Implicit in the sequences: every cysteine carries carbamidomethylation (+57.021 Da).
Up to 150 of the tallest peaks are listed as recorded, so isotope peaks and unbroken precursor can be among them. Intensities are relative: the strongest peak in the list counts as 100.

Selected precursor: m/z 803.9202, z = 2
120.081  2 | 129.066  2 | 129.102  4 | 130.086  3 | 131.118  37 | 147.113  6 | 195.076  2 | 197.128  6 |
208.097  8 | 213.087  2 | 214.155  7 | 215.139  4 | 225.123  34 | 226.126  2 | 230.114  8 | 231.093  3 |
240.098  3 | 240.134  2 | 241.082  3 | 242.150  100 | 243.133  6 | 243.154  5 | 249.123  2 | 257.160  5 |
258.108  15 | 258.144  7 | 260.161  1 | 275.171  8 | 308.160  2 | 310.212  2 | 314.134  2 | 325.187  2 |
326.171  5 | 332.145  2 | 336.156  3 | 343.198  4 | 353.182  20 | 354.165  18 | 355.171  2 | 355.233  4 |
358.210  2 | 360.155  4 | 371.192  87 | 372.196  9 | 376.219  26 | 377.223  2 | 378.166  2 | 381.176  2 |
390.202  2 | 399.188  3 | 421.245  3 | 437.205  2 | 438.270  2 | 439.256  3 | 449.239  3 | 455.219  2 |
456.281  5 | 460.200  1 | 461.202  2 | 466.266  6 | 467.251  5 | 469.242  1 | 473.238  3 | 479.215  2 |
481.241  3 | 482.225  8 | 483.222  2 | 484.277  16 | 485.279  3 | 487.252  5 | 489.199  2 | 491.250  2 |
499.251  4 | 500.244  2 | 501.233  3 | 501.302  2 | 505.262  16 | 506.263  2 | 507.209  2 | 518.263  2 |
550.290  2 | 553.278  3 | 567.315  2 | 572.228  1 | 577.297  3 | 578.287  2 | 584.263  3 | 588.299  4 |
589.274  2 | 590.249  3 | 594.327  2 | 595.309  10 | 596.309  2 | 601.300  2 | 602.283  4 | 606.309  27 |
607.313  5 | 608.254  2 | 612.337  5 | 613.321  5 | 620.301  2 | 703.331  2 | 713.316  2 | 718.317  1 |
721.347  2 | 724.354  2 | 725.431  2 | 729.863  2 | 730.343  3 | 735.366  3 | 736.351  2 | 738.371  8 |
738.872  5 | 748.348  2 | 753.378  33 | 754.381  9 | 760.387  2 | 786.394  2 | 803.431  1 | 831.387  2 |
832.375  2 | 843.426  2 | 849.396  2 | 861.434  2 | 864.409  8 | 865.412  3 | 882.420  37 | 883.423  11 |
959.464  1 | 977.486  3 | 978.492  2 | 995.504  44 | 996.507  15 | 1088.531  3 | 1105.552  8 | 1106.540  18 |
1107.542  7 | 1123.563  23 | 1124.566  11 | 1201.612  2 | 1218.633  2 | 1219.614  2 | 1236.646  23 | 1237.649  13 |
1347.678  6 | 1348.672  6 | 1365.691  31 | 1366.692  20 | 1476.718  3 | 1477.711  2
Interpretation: LQELQLEFTETQK
Confidence: 99%
Mods: none; Elemental formula: C71H115N17O25; Mass error: +0.5 ppm; Bond coverage: 11 of 12; Observed mass: 1605.826 Da
Assignments: 242.15 = b2+, 371.19 = b3+, 995.50 = y8+, 882.42 = y7+, 225.12 = b2-NH3+, 753.38 = y6+, 1365.69 = y11+, 606.31 = y5+, 376.22 = y3+, 1236.65 = y10+, 1123.56 = y9+, 353.18 = b3-H2O+, 1366.69 = y11+ M+1, 1106.54 = y9-NH3+, 354.17 = b3-NH3+, 484.28 = b4+, 505.26 = y4+, 996.51 = y8+ M+1, 258.11 = int. QE, 1237.65 = y10+ M+1, 1124.57 = y9+ M+1, 883.42 = y7+ M+1, 595.31 = b5-NH3+, 372.20 = b3+ M+1, 754.38 = y6+ M+1, 230.11 = int. TQ, 1105.55 = y9-H2O+, 864.41 = y7-H2O+, 275.17 = y2+, 738.37 = y12-H2O++, 258.14 = y2-NH3+, 214.16 = a2+, 1107.54 = y9-NH3+ M+1, 1347.68 = y11-H2O+, 466.27 = b4-H2O+, 1348.67 = y11-H2O+ M+1, 243.13 = int. EL, 147.11 = y1+, 257.16 = y2-H2O+, 487.25 = y4-H2O+, 738.87 = y12-H2O++ M+1, 467.25 = b4-NH3+, 456.28 = a4+, 243.15 = b2+ M+1, 612.34 = b5+, 607.31 = y5+ M+1, 499.25 = int. QELQ, 215.14 = int. EL-CO, 360.16 = int. EFT-H2O, 355.23 = int. LQL, 343.20 = a3+, 588.30 = y5-H2O+, 129.10 = y1-H2O+, 240.10 = int. QE-H2O, 977.49 = y8-H2O+, 735.37 = y6-H2O+, 553.28 = y9-H2O++, 865.41 = y7-H2O+ M+1, 485.28 = b4+ M+1, 130.09 = y1-NH3+, 1476.72 = y12-NH3+, 378.17 = int. EFT, 596.31 = b5-NH3+ M+1, 978.49 = y8-H2O+ M+1, 377.22 = y3+ M+1, 226.13 = b2-NH3+ M+1, 390.20 = int. LEF, 479.22 = int. FTET, 736.35 = y6-NH3+, 249.12 = int. FT, 506.26 = y4+ M+1, 355.17 = b3-NH3+ M+1, 594.33 = b5-H2O+, 332.15 = int. TET, 314.13 = int. TET-H2O, 1218.63 = y10-H2O+, 1219.61 = y10-NH3+, 1477.71 = y12-NH3+ M+1, 491.25 = int. LEFT, 518.26 = int. QLEF, 358.21 = y3-H2O+, 120.08 = immonium F, 507.21 = int. EFTE

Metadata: Sample conditions: run type: standard. For these spectra the fragmentation method was HCD. Origin: chemical peptide synthesis.